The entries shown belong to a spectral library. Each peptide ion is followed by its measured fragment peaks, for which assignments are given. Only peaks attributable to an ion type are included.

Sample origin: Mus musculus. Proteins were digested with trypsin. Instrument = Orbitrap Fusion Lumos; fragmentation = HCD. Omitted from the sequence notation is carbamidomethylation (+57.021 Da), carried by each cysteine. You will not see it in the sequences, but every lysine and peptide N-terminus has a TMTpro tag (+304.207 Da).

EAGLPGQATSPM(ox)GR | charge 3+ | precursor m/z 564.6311
[101.0711, 7] [immonium Q]
[155.0816, 14] [internal PG]
[175.1191, 7] [y(1)]
[232.1408, 3] [y(2)]
[283.1404, 43] [internal PGQ]
[305.2144, 7] [whole tag]
[354.1776, 8] [internal PGQA]
[412.2305, 13] [y(4)-CH4SO]
[423.2020, 3] [y(8)-H2O 2+]
[434.2577, 14] [b(1)]
[476.2291, 18] [y(4)]
[499.2629, 12] [y(5)-CH4SO]
[500.7346, 4] [y(10)-NH3 2+]
[505.2953, 13] [b(2)]
[509.2435, 5] [y(10) 2+]
[562.3163, 91] [b(3)]
[600.3109, 26] [y(6)-CH4SO]
[647.4057, 43] [a(4)]
[664.3087, 27] [y(6)]
[671.3482, 29] [y(7)-CH4SO]
[675.4006, 100] [b(4)]
[735.3465, 21] [y(7)]
[799.4050, 6] [y(8)-CH4SO]
[829.4777, 6] [b(6)]
[856.4282, 20] [y(9)-CH4SO]
[863.4078, 6] [y(8)]
[903.4012, 4] [y(9)-NH3]
[920.4276, 13] [y(9)]
[953.4818, 8] [y(10)-CH4SO]
[1017.4807, 3] [y(10)]
Est. probability: 99%

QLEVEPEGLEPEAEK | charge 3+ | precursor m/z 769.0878
[102.0551, 6] [immonium E]
[143.1179, 5] [internal GL-CO]
[171.1129, 4] [internal GL]
[187.0714, 3] [internal EG]
[199.1078, 24] [internal EP-CO]
[201.0873, 2] [internal EA]
[209.0923, 7] [internal EP-H2O]
[227.1028, 42] [internal EP]
[229.1185, 2] [internal EV]
[243.1344, 3] [internal LE]
[284.1243, 36] [internal PEG]
[298.1399, 9] [internal PEA]
[300.1563, 2] [internal EGL]
[305.2145, 6] [whole tag]
[397.2082, 6] [internal PEGL]
[405.2787, 2] [a(1)]
[427.1830, 4] [internal EPEA]
[430.2455, 2] [y(5)-H2O 2+]
[433.2733, 22] [b(1)]
[439.2515, 29] [y(5) 2+]
[451.3202, 39] [y(1)]
[518.3636, 2] [a(2)]
[526.2516, 13] [internal PEGLE]
[546.3577, 13] [b(2)]
[562.3533, 4] [y(2)-H2O]
[580.3632, 24] [y(2)]
[647.4055, 5] [a(3)]
[651.4002, 41] [y(3)]
[675.4005, 45] [b(3)]
[746.4725, 4] [a(4)]
[756.4605, 2] [b(4)-H2O]
[762.4315, 4] [y(4)-H2O]
[774.4691, 38] [b(4)]
[780.4424, 15] [y(4)]
[859.4824, 2] [y(5)-H2O]
[875.5170, 7] [a(5)]
[877.4960, 71] [y(5)]
[885.5001, 4] [b(5)-H2O]
[903.5117, 100] [b(5)]
[988.5269, 4] [y(6)-H2O]
[1006.5392, 5] [y(6)]
[1129.6064, 6] [b(7)]
[1186.6279, 12] [b(8)]
[1299.7147, 4] [b(9)]
[1428.7523, 5] [b(10)]
Est. probability: 99%

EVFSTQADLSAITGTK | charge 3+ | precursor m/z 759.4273
[120.0809, 24] [immonium F]
[201.1237, 7] [internal LS]
[215.1393, 6] [internal IT]
[230.1138, 17] [internal TQ]
[305.2146, 10] [whole tag]
[315.1305, 18] [internal QAD]
[416.1777, 10] [internal TQAD]
[434.2577, 19] [b(1)]
[451.3206, 53] [y(1)]
[533.3258, 53] [b(2)]
[552.3690, 32] [y(2)]
[591.3782, 13] [y(3)-H2O]
[609.3903, 93] [y(3)]
[631.8627, 18] [y(10)-H2O 2+]
[680.3945, 75] [b(3)]
[692.4250, 19] [y(4)-H2O]
[710.4380, 100] [y(4)]
[749.4164, 20] [b(4)-H2O]
[767.4264, 51] [b(4)]
[805.5141, 7] [y(5)-H2O]
[823.5229, 30] [y(5)]
[850.4645, 20] [b(5)-H2O]
[868.4758, 33] [b(5)]
[894.5581, 11] [y(6)]
[981.5869, 13] [y(7)]
[996.5365, 25] [b(6)]
[1067.5695, 17] [b(7)]
[1182.5967, 57] [b(8)]
Est. probability: 99%